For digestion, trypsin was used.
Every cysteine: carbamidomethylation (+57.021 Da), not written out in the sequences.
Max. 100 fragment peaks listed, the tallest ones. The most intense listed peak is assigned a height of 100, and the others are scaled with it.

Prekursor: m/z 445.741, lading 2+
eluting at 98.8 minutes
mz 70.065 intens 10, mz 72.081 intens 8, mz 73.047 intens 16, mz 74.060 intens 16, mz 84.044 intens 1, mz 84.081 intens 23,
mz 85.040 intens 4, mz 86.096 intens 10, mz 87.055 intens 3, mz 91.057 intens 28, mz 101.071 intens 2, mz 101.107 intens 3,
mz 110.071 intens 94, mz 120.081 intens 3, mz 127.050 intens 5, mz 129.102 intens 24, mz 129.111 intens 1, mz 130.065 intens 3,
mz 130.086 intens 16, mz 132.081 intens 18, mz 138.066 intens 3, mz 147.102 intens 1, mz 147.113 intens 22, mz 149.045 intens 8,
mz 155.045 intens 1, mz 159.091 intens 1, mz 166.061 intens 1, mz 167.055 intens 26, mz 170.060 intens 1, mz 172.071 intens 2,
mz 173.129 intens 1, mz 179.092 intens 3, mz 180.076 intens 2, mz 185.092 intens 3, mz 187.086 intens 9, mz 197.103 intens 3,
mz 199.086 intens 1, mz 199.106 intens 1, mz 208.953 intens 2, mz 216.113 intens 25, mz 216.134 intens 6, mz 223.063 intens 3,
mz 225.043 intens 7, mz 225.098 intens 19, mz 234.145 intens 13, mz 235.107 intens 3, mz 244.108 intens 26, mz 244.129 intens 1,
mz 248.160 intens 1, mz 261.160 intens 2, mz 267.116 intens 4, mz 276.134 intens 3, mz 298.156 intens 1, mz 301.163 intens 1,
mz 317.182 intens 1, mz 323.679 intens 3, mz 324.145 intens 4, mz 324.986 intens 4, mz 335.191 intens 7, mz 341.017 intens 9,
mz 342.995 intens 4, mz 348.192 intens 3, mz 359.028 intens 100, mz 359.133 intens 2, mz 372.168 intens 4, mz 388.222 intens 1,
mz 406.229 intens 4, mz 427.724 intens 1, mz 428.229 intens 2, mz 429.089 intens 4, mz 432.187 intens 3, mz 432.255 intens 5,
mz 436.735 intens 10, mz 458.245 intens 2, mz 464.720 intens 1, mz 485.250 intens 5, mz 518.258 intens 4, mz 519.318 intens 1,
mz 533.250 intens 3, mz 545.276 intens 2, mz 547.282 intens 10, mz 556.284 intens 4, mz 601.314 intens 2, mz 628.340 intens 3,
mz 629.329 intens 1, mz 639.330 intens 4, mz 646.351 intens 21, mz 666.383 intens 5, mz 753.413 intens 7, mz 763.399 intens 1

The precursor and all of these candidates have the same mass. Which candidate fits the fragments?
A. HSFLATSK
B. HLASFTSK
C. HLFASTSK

Candidate A. Matched b and y ions: 11 for A, 5 for B and 5 for C.

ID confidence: 0.99
Matched peaks: 74.060 imm T; 84.081 imm K-NH3; 86.096 imm L/I; 101.107 imm K; 110.071 imm H; 120.081 imm F; 129.102 y1-H2O+; 130.086 y1-NH3+; 147.113 y1+; 197.103 a2+; 216.134 y2-H2O+; 225.098 b2+; 234.145 y2+; 317.182 y3-H2O+; 335.191 y3+; 348.192 internal SFL; 372.168 b3+; 388.222 y4-H2O+; 406.229 y4+; 436.735 parent-H2O++; 485.250 b4+; 519.318 y5+; 556.284 b5+; 639.330 b6-H2O+; 666.383 y6+; 753.413 y7+